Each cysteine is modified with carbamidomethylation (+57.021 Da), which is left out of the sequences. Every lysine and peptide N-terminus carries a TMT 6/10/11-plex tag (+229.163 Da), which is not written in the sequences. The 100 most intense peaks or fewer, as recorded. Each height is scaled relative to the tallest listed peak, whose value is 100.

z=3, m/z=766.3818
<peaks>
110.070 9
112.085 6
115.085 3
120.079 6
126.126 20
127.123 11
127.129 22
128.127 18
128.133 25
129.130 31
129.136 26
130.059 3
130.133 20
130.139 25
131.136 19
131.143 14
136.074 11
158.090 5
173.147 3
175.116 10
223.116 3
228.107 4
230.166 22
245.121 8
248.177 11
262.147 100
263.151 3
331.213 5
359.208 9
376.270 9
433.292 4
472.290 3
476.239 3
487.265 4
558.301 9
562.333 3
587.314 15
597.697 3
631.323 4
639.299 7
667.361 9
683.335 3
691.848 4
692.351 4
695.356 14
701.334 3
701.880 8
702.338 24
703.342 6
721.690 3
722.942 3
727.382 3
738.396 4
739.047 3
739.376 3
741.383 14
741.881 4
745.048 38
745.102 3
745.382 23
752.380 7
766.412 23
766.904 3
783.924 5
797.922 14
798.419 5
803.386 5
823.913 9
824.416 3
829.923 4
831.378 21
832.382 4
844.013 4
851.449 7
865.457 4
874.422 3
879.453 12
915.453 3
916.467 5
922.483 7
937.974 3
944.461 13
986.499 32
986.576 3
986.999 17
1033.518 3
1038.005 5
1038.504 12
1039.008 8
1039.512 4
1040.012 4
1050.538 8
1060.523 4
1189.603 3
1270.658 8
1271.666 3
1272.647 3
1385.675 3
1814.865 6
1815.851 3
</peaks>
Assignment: ELDDELM(ox)RQAVLYVDSR
ID confidence: 99%
Formula: C95[13C]4H162N25[15N]O34S
Monoisotopic mass: 2296.1572 Da
Bond coverage: 14 of 16
Protein: Ketimine reductase mu-crystallin (Crym, O54983)
Observed mass: 2296.124 Da
Matched peaks: 112.085: immonium R-NH3, 126.126: reporter, 127.123: reporter, 127.129: reporter, 128.127: reporter, 128.133: reporter, 129.130: reporter, 129.136: reporter, 130.133: reporter, 130.139: reporter, 131.136: reporter, 131.143: reporter, 136.074: immonium Y, 158.090: y1-NH3, 175.116: y1, 230.166: intact tag, 245.121: y2-NH3, 262.147: y2, 263.151: y2 13C, 331.213: a1, 359.208: b1, 472.290: b2, 476.239: y4, 587.314: b3, 639.299: y5, 702.338: b4, 703.342: b4 13C, 745.048: parent-CH4SO+++, 745.382: parent-CH4SO+++ 13C, 752.380: y6, 803.386: a5, 829.923: b12++, 831.378: b5, 832.382: b5 13C, 851.449: y7, 916.467: a6, 922.483: y8, 944.461: b6, 1033.518: y9-NH3, 1050.538: y9, 1189.603: y10-NH3

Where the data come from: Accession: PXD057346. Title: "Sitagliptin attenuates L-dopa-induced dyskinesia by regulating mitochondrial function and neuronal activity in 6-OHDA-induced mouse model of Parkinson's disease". The sample was obtained from Mus musculus. Sample details: run type: fraction series; material: striatum; mixed conditions: vehicle + L-dopa and sitagliptin + L-dopa; fraction: fraction 07. Protein cleavage by trypsin. How were the spectra acquired? On Orbitrap Exploris 240, using HCD.